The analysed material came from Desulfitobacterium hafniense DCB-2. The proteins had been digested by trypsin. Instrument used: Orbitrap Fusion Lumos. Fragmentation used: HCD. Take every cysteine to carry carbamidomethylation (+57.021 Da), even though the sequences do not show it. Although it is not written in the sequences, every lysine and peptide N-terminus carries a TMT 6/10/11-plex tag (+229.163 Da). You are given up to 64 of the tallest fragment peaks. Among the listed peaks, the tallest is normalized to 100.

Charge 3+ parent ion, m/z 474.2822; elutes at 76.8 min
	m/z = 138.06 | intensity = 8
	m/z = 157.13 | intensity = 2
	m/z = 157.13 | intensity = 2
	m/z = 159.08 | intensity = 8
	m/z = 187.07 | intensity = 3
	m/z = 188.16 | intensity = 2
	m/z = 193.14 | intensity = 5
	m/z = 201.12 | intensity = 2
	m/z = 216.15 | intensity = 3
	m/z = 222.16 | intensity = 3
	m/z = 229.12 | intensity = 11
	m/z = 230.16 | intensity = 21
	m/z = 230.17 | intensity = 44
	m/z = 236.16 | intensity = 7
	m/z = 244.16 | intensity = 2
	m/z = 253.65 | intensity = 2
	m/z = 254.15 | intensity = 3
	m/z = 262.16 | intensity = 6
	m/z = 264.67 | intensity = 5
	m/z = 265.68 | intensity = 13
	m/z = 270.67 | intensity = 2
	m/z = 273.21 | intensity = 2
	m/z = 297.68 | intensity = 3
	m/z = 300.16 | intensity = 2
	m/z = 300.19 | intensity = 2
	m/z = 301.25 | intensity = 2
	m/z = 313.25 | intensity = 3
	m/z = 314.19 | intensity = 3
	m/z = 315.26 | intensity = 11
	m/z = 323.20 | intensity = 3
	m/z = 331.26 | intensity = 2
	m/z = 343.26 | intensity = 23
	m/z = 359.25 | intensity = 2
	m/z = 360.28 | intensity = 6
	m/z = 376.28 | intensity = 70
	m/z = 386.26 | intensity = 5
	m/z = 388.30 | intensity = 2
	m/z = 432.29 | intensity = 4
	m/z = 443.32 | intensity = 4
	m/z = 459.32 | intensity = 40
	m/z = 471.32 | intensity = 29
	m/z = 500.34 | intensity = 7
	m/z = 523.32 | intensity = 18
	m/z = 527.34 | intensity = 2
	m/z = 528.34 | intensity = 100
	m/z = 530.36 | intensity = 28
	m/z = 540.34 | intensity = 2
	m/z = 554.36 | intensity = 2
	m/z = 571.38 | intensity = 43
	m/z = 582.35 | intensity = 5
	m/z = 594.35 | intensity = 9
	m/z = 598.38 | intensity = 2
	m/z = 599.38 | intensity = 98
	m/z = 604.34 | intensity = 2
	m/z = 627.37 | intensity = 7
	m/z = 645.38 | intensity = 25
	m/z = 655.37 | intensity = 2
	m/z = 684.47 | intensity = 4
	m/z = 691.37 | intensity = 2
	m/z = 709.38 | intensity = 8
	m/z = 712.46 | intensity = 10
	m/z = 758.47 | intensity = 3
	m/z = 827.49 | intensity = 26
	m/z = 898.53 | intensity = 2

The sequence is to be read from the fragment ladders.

The precursor at m/z 474.2822, charge 3+, has a neutral mass of 1419.825 Da.

Reading the y ions from the C-terminus, with water plus a proton (19.018) as the start:
y1 376.28: +357.26 = K(+229.16)
y2 523.32: +147.04 = M(+15.99)
y3 594.35: +71.03 = A
y4 709.38: +115.03 = D
From the last y ion up to MH+: 711.45 = an unresolved gap

We read the b series from the N-terminus, starting from a proton (1.007):
b1 343.26: +342.25 = L/I with the terminal +229.16
b2 471.32: +128.06 = Q
b3 528.34: +57.02 = G
b4 599.38: +71.04 = A
b5 712.46: +113.08 = L/I
b6 827.49: +115.03 = D
b7 898.53: +71.04 = A
Step from the final b ion to the whole peptide (MH+ - H2O): 504.29 = a gap (could be K(+229.16) + M(+15.99), in either order)

The peptide in the match is LQGALDAM(ox)K, at 1419.816 Da by calculation. The mass differences alone cannot distinguish L from I.

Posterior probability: 0.99
Marked peaks: internal-DA-CO 159.08, internal-DA 187.07, internal-LD-CO 201.12, internal-LD 229.12, y2-CH4SO^2+ 230.16, whole tag 230.17, y2-NH3^2+ 253.65, y2^2+ 262.16, y3-CH4SO^2+ 265.68, y3^2+ 297.68, internal-ALD 300.16, a1 315.26, b1 343.26, y1-NH3 359.25, y1 376.28, a2 443.32, y2-CH4SO 459.32, b2 471.32, a3 500.34, y2 523.32, b3 528.34, y3-CH4SO 530.36, a4 571.38, b4-NH3 582.35, y3 594.35, b4 599.38, y4-CH4SO 645.38, a5 684.47, y4-H2O 691.37, y4 709.38, b5 712.46, y5-CH4SO 758.47, b6 827.49, b7 898.53